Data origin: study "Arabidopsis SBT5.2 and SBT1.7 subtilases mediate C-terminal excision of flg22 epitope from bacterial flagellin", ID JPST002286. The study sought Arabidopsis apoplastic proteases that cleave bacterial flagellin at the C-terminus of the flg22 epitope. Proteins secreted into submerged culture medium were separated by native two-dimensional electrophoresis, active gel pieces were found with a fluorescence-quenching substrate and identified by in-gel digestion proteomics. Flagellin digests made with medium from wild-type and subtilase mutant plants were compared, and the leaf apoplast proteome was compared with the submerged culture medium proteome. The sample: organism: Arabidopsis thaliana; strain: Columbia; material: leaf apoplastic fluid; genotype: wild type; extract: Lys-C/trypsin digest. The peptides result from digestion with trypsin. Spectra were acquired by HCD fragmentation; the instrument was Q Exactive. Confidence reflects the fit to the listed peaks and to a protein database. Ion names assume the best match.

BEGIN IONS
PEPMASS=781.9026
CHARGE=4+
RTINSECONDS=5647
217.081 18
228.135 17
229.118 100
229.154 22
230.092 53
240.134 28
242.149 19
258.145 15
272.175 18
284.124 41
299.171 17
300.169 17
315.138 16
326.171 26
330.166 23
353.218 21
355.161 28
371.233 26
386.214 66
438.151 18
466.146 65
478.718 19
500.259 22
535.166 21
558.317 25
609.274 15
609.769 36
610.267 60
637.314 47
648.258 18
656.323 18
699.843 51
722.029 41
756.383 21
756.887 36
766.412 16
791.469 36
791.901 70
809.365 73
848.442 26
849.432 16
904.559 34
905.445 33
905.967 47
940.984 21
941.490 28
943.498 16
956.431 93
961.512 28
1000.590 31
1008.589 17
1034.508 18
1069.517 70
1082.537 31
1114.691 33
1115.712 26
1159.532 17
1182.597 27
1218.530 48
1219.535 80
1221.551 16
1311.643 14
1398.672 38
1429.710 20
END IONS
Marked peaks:
| m/z | ion |
|---|---|
| 386.214 | y4 |
| 500.259 | y5 |
| 637.314 | y6 |
| 809.365 | y8 |
| 956.431 | y9 |
| 478.718 | y9(2+) |
| 1069.517 | y10 |
| 1182.597 | y11 |
| 1311.643 | y12 |
| 656.323 | y12(2+) |
| 1398.672 | y13 |
| 699.843 | y13(2+) |
| 756.383 | y14(2+) |
| 791.901 | y15(2+) |
| 848.442 | y16(2+) |
| 940.984 | y19(2+) |
| 1082.537 | y22(2+) |
| 722.029 | y22(3+) |
| 258.145 | b3 |
| 371.233 | b4 |
| 961.512 | b9 |
| 1429.710 | b15 |
| 240.134 | b3-H2O |
| 353.218 | b4-H2O |
| 943.498 | b9-H2O |
| 217.081 | int SE |
| 228.135 | int GGI |
| 242.149 | int GIA |
| 272.175 | int IW-CO |
| 284.124 | int PGE |
| 299.171 | int AGGI |
| 300.169 | int IW |
| 330.166 | int ISE |
| 355.161 | int PGEA |
| 756.887 | y14(2+) 13C |
| 941.490 | y19(2+) 13C |
Proposed sequence: IGSIIWAGYPGEAGGIAISEIIFGDHNPGGR
Probability correct: 99%
Calculated mass: 3123.5778 Da
Error: +1.1 ppm
Bond coverage: 16 of 30
Neutral mass: 3123.581 Da